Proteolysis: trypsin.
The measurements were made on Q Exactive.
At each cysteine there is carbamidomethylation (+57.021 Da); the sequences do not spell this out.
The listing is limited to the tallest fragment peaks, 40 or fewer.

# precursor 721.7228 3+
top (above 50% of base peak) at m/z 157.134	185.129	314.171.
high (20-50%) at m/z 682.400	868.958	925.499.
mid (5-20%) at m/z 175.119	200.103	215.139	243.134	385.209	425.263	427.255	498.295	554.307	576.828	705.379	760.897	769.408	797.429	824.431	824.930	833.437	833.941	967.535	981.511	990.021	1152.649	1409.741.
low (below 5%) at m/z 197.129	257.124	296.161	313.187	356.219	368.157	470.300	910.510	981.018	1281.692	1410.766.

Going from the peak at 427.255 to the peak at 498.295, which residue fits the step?
The distance between the peaks is 71.040, which fits the residue mass of alanine (A), 71.037.

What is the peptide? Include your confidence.
ALELAQQGAEGKGLDKEHLR
Match probability: 99%

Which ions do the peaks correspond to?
{"a2": 157.134, "y1": 175.119, "b2": 185.129, "internal AQ": 200.103, "internal LE-CO": 215.139, "internal LE": 243.134, "internal QQ": 257.124, "b3-H2O": 296.161, "internal LAQ": 313.187, "b3": 314.171, "internal LEL": 356.219, "y3": 425.263, "b4": 427.255, "a5": 470.300, "b5": 498.295, "y4": 554.307, "y10^2": 576.828, "y5": 682.400, "y13^2": 705.379, "y14-NH3^2": 760.897, "y14^2": 769.408, "y6": 797.429, "y15-H2O^2": 824.431, "y15-NH3^2": 824.930, "y15^2": 833.437, "y15^2 M+1": 833.941, "y16^2": 868.958, "y7": 910.510, "y17^2": 925.499, "y8": 967.535, "y18-H2O^2": 981.018, "y18-NH3^2": 981.511, "y18^2": 990.021, "y10": 1152.649, "y11": 1281.692, "y13": 1409.741}

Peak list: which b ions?
b2, b3, b4 and b5.